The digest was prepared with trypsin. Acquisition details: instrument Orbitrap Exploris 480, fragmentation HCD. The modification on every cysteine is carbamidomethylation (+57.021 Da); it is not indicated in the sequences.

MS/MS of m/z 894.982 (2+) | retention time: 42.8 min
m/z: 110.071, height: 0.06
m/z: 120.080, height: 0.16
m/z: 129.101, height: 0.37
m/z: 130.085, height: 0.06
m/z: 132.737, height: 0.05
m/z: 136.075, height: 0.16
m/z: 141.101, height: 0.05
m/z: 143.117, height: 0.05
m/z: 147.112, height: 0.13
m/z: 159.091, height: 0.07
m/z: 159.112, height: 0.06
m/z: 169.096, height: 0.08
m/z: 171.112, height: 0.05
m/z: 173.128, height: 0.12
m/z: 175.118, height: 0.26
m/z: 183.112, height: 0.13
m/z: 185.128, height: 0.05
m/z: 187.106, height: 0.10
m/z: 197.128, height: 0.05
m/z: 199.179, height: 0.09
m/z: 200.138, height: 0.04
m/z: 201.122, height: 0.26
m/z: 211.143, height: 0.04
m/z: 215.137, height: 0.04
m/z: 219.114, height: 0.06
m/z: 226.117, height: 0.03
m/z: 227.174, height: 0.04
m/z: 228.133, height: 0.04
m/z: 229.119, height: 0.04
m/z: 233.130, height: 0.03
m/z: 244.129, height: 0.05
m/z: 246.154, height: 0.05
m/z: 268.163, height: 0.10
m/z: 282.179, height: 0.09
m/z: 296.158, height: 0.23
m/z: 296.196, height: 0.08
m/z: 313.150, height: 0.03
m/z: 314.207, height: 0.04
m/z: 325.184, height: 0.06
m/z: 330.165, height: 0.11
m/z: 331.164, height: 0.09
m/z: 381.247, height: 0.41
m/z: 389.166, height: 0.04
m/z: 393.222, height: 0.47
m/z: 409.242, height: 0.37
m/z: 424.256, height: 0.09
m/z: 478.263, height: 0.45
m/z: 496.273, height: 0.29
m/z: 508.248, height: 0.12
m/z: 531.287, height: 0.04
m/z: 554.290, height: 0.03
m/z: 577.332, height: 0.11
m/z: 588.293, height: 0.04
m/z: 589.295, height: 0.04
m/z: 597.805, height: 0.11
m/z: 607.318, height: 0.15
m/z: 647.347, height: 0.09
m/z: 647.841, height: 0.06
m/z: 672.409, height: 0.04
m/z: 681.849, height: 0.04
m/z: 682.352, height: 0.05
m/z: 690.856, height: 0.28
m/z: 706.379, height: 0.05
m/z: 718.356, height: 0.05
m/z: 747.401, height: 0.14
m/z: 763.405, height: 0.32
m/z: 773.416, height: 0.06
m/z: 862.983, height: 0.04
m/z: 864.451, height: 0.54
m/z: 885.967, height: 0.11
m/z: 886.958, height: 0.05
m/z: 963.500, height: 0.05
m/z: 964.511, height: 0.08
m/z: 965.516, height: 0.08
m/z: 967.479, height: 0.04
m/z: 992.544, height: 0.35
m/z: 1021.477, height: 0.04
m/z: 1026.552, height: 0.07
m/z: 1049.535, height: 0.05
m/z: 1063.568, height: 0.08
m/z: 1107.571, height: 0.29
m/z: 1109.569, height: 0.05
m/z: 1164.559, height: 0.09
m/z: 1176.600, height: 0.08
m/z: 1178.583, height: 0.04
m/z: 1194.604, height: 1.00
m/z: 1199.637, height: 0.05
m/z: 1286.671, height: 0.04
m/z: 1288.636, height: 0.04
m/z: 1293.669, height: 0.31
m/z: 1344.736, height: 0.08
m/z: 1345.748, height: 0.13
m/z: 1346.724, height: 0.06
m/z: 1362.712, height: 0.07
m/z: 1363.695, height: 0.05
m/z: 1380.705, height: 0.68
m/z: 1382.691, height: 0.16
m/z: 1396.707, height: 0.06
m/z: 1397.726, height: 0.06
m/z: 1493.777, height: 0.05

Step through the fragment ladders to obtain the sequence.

A precursor at m/z 894.982 with charge 2+ means a neutral mass of 1787.949 Da.

From the C-terminus, the y series, with water plus one proton (19.018) as its origin:
y1 175.118: +156.100 = R
y2 246.154: +71.036 = A
y3 393.222: +147.068 = F
y4 508.248: +115.026 = D
y5 607.318: +99.070 = V
y6 706.379: +99.061 = V
y7 763.405: +57.026 = G
y8 864.451: +101.046 = T
y9 992.544: +128.093 = K
y10 1107.571: +115.027 = D
y11 1194.604: +87.033 = S
y12 1293.669: +99.065 = V
y13 1380.705: +87.036 = S
y14 1493.777: +113.072 = L/I
Remainder from the last y ion to MH+: 295.18 = residues not identified by this step

b series, reading in from the N-terminus, initial value a proton (1.007):
b? 296.158: +295.151 = residues not identified by this step
b? 409.242: +113.084 = L/I
b? 496.273: +87.031 = S

Sequence with mass gaps: <gap 295.151>LSVSDKTGVVDFAR. I and L are not distinguished.

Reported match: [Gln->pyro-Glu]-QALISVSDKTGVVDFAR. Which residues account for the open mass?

[Gln->pyro-Glu]-QAL weighs 295.153, for the gap of 295.151.
The peptide's calculated mass is 1787.942 Da.

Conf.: high
Fragment assignments:
1194.60  y11+
1380.71  y13+
864.45  y8+
393.22  y3+
478.26  b5-H2O+
381.25  a4+
409.24  b4+
992.54  y9+
763.41  y7+
1293.67  y12+
496.27  b5+
1107.57  y10+
690.86  y13++
201.12  int(IS)
175.12  y1+
296.16  b3+
120.08  imm F
607.32  y5+
747.40  y14++
183.11  int(IS-H2O)
173.13  int(IS-CO)
508.25  y4+
597.81  y11++
577.33  b6-H2O+
885.97  precursor-H2O++
268.16  a3+
187.11  int(SV)
199.18  int(LI-CO)
1176.60  y11-H2O+
169.10  int(SV-H2O)
296.20  int(LIS-H2O)
159.11  int(SV-CO)
706.38  y6+
244.13  int(DK)
1493.78  y14+
185.13  int(AL)
682.35  y13-H2O++ M+1
246.15  y2+
227.17  int(LI)
681.85  y13-H2O++
589.30  y11-NH3++
389.17  int(SVSD)
314.21  int(LIS)
554.29  y10++